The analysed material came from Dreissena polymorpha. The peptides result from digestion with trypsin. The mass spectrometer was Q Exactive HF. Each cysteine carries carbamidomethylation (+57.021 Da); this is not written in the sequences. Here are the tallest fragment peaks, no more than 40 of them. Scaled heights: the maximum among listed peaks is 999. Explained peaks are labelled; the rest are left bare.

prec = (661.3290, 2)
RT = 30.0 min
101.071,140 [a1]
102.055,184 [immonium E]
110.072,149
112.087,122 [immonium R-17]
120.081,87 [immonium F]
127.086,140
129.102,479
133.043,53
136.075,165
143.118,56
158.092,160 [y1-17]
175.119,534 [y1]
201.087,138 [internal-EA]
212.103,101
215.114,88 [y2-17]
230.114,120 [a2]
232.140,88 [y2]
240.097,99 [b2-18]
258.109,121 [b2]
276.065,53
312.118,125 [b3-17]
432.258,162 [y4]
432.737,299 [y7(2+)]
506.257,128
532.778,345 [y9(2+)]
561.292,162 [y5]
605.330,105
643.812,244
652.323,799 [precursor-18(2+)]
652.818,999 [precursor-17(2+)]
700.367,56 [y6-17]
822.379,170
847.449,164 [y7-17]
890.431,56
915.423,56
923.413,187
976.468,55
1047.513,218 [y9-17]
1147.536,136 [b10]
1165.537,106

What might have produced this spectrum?
1. QEAEFRESIGR	99%